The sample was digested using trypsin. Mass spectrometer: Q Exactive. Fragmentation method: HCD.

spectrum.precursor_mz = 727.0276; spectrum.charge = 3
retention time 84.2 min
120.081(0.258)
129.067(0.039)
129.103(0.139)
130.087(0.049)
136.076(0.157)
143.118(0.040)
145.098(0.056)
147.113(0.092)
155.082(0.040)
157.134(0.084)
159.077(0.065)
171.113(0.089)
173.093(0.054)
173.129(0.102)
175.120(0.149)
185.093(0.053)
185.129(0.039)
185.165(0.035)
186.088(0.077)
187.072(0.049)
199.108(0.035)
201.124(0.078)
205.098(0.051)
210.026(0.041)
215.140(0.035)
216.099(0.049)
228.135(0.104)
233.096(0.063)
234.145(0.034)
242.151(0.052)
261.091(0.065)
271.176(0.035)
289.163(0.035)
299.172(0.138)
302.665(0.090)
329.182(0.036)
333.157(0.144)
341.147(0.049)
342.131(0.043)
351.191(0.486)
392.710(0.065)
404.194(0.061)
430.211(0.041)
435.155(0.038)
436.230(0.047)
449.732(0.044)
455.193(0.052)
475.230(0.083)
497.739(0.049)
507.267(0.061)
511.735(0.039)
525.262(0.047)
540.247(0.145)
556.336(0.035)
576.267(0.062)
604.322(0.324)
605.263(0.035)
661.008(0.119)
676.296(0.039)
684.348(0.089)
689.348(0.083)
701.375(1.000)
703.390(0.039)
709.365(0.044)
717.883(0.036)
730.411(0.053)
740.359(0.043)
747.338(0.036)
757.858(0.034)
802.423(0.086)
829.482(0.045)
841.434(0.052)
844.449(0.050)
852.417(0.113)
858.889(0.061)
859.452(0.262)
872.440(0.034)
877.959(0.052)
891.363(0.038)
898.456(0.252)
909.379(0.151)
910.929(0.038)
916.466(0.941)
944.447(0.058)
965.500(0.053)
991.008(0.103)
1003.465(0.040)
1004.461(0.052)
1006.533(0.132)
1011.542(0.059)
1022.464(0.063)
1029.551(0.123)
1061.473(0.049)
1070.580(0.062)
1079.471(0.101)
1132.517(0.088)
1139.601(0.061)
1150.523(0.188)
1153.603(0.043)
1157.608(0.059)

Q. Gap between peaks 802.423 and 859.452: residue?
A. Observed difference: 57.029. Matching residue: glycine (G). Residue mass: 57.021.

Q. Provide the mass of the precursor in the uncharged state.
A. Taking the proton mass 1.00728 off the m/z and then multiplying by 3 gives 2178.061 Da.

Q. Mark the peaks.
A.
  175.120 y1 +R
  289.163 y2 +N
  436.230 y3 +F
  507.267 y4 +A
  604.322 y5 +P
  302.665 y5++
  701.375 y6 +P
  351.191 y6++
  802.423 y7 +T
  859.452 y8 +G
  916.466 y9 +G
  1029.551 y10 +I
  1157.608 y12 +GA
  205.098 b2 +FG
  333.157 b3 +Q
  404.194 b4 +A
  475.230 b5 +A
  909.379 b9
  1022.464 b10 +I
  1150.523 b12 +GA
  684.348 y6-NH3
  392.710 y7-H2O++
  841.434 y8-H2O
  898.456 y9-H2O
  449.732 y9-H2O++
  1011.542 y10-H2O
  1139.601 y12-H2O
  891.363 b9-H2O
  1004.461 b10-H2O
  1061.473 b11-H2O
  1132.517 b12-H2O
  129.067 GA internal
  143.118 GI-CO internal
  145.098 AT-CO internal
  155.082 AT-H2O internal
  157.134 AI-CO internal
  159.077 GT internal
  171.113 GI internal
  173.093 AT internal
  185.129 AI internal
  186.088 GQ internal
  187.072 EG internal
  199.108 TP internal
  216.099 GGT internal
  228.135 GIG internal
  242.151 IGA internal
  299.172 GIGA internal
  329.182 IGGT internal
  430.211 PAFN internal
  435.155 TM[+15.9949]EG internal
  120.081 imm F

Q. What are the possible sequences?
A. FGQAATM[+15.9949]EGIGAIGGTPPAFNR (confidence 99%)

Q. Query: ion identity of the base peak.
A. m/z 701.375 is labelled y6, which refers to the last 6 residues (PPAFNR), charge 1+.

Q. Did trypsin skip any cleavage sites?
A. Missed sites: 0.

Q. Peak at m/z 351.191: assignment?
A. The identity of the m/z 351.191 peak is y6++: the last 6 residues (PPAFNR), charge 2+.